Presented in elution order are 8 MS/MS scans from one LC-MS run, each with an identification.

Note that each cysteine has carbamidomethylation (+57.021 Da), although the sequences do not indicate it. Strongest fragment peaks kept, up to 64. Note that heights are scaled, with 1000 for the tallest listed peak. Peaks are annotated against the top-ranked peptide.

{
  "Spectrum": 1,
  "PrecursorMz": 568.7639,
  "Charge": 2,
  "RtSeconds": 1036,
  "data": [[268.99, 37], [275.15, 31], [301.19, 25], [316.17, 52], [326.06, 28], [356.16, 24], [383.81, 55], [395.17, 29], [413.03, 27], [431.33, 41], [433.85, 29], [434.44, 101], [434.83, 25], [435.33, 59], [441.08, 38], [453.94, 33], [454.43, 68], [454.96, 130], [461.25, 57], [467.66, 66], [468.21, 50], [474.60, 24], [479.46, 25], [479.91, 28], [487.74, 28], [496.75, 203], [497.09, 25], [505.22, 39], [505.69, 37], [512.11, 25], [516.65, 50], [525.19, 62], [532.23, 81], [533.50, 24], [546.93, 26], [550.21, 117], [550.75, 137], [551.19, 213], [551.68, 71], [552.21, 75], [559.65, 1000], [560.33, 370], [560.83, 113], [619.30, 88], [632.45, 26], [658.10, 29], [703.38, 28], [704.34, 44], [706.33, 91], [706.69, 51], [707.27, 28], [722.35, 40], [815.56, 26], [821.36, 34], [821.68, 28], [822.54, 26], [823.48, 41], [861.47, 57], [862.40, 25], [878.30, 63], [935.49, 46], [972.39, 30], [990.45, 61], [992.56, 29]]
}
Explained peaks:
461.25,y(4)
532.23,y(5) +A
619.30,y(6) +S
706.33,y(7) +S
821.36,y(8) +D
878.30,y(9) +G
935.49,y(10) +G
992.56,y(11) +G
496.75,y(11)^2
316.17,b(5)
990.45,b(12)
356.16,y(3)-18
413.03,b(6)-18
972.39,b(12)-18
559.65,prec-18^2
Best hit: SGGGGDSSASQVK 99%
Explained intensity: 40%
Cleavages seen: 9 of 12
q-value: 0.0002

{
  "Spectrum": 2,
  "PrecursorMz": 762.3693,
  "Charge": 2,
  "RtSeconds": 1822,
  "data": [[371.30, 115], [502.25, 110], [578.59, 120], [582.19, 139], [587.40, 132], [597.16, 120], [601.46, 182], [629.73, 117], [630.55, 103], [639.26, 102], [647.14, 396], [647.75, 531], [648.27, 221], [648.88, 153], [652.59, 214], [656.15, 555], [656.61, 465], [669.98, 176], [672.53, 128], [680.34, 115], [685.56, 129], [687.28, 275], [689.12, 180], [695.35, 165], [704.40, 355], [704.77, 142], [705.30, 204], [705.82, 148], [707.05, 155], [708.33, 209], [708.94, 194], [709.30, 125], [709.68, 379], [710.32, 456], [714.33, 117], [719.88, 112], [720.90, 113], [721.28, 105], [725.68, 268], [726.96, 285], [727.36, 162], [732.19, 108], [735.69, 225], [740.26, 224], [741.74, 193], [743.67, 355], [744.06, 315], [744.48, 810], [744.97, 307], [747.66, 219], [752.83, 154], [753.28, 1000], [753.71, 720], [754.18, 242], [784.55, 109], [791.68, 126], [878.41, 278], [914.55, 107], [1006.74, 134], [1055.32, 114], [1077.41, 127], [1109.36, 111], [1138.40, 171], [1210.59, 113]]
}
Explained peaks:
647.14,y(5)
704.40,y(6) +G
878.41,y(8) +SS
1109.36,y(10) +CA
1210.59,y(11) +T
656.15,y(12)^2 +T
705.82,y(13)^2 +V
753.28,prec-18^2
Best hit: LVTTCASSGTHFSR 99%
Explained intensity: 20%
Cleavages seen: 7 of 13
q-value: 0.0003

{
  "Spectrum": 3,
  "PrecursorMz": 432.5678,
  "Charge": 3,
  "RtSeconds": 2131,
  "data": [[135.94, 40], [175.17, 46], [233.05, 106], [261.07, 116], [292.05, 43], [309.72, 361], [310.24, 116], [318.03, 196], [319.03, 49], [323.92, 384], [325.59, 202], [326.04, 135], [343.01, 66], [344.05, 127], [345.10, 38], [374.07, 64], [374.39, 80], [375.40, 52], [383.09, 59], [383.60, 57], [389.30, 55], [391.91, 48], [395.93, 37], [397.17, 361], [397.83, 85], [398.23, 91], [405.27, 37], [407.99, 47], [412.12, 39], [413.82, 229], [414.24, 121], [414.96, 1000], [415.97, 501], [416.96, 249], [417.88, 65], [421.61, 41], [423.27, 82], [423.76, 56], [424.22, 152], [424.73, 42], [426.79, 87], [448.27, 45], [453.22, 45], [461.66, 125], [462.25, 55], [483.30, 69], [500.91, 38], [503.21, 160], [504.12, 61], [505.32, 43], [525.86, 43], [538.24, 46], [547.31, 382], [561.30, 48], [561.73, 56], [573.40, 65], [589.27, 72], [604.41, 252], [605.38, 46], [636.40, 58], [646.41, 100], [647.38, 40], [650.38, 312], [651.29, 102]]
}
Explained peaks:
175.17,y(1) +R
374.39,y(3) +QA
503.21,y(4) +E
650.38,y(5) +F
325.59,y(5)^2
483.30,b(4)
646.41,b(5) +Y
323.92,b(5)^2
397.17,b(6)^2 +F
461.66,b(7)^2 +E
426.79,prec-18^3
504.12,y(4)+i
647.38,b(5)+i
651.29,y(5)+i
Best hit: LRNVYFEQAR 99%
Explained intensity: 27%
Cleavages seen: 5 of 9
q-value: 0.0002

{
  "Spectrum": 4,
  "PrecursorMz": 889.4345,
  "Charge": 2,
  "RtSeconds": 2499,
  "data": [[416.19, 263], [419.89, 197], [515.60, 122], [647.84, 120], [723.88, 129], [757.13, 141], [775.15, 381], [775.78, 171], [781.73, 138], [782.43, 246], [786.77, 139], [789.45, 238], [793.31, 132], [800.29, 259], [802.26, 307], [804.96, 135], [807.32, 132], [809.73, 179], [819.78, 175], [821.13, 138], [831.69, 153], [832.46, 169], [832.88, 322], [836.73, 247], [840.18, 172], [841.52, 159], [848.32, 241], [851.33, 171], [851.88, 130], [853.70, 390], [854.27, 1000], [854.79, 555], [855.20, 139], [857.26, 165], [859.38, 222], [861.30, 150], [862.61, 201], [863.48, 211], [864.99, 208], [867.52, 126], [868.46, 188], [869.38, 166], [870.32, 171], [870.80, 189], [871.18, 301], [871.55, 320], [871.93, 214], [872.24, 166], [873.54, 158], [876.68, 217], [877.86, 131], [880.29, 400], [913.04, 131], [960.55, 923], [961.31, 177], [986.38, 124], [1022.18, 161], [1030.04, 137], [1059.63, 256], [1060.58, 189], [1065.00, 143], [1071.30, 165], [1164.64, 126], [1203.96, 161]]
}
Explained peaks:
416.19,y(3) +IQR
802.26,y(7)
873.54,y(8) +A
960.55,y(9) +S
1059.63,y(10) +V
800.29,b(8)-18
880.29,prec-18^2
1060.58,y(10)+i
Best hit: SQEETGSVSADSALIQR 90%
Explained intensity: 19%
Cleavages seen: 5 of 16
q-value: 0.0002

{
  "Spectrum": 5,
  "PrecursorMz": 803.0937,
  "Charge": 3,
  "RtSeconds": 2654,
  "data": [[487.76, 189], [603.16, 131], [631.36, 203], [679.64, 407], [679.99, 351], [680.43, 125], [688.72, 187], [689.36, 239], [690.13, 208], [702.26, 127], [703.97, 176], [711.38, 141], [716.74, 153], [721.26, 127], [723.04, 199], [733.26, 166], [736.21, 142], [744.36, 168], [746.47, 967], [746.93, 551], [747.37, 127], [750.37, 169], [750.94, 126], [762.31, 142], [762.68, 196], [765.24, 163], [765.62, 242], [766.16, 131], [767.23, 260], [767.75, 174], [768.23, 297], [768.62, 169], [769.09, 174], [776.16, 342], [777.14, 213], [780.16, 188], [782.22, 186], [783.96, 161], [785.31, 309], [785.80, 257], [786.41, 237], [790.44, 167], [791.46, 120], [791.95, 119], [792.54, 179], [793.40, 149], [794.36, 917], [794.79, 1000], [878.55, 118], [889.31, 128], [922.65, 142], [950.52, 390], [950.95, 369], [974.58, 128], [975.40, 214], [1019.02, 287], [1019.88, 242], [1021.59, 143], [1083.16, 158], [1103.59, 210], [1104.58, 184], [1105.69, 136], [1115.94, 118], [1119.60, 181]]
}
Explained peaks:
631.36,y(5)
974.58,y(9)
1103.59,y(10) +E
765.62,y(14)^2
950.52,y(18)^2
1019.02,y(19)^2 +H
679.99,y(19)^3
878.55,b(9)
702.26,y(6) or b(21)^3
Best hit: AVAEHGELALITVEGSQAAKQER 90%
Explained intensity: 14%
Cleavages seen: 6 of 22
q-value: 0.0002

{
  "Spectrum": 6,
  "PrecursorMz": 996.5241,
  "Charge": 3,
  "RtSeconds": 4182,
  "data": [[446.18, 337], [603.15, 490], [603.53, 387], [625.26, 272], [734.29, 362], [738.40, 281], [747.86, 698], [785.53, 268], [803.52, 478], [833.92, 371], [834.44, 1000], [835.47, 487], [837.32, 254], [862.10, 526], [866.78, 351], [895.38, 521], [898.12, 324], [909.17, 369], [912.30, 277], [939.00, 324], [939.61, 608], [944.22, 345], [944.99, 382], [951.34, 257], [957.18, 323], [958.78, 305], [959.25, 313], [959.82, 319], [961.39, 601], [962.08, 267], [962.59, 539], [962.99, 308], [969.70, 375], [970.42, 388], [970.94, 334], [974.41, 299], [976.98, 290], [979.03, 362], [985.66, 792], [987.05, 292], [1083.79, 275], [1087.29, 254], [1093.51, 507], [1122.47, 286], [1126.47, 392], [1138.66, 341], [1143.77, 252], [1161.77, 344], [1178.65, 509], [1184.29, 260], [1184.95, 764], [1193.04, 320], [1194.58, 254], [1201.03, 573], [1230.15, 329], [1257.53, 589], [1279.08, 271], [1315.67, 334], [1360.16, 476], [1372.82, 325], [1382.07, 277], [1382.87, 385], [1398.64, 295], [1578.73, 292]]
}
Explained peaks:
603.15,y(5)
803.52,y(7) +TV
1360.16,y(24)^2
1093.51,b(20)^2
1143.77,b(21)^2 +T
1193.04,b(22)^2 +V
1257.53,b(23)^2 +Q
785.53,y(7)-18
1578.73,y(14)-17
738.40,b(14)-18^2
1184.29,b(22)-18^2
747.86,y(13)^2 or b(14)^2
1398.64,b(26)-18^2 or b(26)-17^2
Best hit: GIVPLIKVDEISQTIDSDNFTVQNSVR 90%
Explained intensity: 21%
Cleavages seen: 5 of 26
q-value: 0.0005

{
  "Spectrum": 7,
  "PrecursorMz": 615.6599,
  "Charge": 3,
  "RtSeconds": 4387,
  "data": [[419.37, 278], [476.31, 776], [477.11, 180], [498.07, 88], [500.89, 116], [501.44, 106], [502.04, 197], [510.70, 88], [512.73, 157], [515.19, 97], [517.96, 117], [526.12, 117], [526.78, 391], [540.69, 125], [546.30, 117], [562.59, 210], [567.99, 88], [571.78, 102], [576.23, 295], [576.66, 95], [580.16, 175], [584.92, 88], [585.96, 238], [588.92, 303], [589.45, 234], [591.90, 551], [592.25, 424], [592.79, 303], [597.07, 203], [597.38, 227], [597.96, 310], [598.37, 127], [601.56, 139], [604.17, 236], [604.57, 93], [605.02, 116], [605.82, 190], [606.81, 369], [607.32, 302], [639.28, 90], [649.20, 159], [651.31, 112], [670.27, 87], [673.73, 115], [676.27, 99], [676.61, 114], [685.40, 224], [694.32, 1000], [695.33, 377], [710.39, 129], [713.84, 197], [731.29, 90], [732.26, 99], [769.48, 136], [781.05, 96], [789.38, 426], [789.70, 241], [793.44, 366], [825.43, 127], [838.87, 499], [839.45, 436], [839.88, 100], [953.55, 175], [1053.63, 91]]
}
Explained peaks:
419.37,y(3) +FPR
476.31,y(4) +G
607.32,y(5) +M
694.32,y(6) +S
793.44,y(7) +V
732.26,y(13)^2
789.38,y(14)^2 +D
838.87,y(15)^2 +V
592.25,y(16)^3 +P
597.38,b(6)
710.39,b(7) +I
825.43,b(8) +D
953.55,b(9) +K
576.66,b(11)^2 +VV
685.40,b(13)^2 +SM
713.84,b(14)^2 +G
526.78,b(10)^2 or y(14)^3
477.11,y(4)+i
695.33,y(6)+i
Best hit: APVDDVIDKVVSMGFPR 99%
Explained intensity: 45%
Cleavages seen: 13 of 16
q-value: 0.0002

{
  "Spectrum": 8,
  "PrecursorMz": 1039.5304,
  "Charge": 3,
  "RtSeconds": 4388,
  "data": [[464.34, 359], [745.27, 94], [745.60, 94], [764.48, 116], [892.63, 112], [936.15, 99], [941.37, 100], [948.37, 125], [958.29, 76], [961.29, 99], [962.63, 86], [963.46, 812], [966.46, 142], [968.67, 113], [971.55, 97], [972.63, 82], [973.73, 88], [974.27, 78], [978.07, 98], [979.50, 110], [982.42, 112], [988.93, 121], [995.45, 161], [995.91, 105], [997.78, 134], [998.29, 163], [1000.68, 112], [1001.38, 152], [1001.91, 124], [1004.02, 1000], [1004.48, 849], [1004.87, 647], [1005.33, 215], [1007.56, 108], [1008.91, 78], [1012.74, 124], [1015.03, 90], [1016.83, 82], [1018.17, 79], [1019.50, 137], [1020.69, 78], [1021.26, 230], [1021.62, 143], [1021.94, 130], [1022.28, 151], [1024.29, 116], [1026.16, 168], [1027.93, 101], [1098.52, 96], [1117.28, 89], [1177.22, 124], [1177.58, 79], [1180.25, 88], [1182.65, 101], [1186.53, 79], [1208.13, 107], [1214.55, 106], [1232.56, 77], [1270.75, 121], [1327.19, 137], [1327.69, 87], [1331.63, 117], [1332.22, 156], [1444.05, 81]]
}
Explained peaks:
464.34,y(4)
745.27,y(7) +PAL
1007.56,y(9) +DF
1177.22,y(20)^2
1331.63,y(23)^2 +PLV
764.48,b(8)
1186.53,b(21)^2
1270.75,b(23)^2 +PA
1327.19,b(24)^2 +L
1232.56,y(11)-18
892.63,y(8) or b(9)
Best hit: QGLGVPLVQQNQEFSIQNEDFPALPGYK 90%
Explained intensity: 14%
Cleavages seen: 6 of 27
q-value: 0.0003

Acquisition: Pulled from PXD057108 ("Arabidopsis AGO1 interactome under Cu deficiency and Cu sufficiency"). This sample is of Arabidopsis thaliana origin. Seedlings grown 12 days on Cu-sufficient or Cu-deficient plates; TST-AGO1 complexes purified on Strep-Tactin XT; short SDS-PAGE, in-gel trypsin digestion, C18 desalting; nanoLC C18 60 min gradient, Orbitrap Fusion positive DDA Top50 with CID ion-trap MS/MS. Recorded for this sample: strain: Col-0; material: seedlings; time: 12 days growth; extract: Strep-Tactin affinity purification of TST-AGO1 complexes. The digestion used trypsin. Precursors were fragmented using CID; instrument: Orbitrap Fusion. The fragment scans are low resolution (about ±0.5 m/z).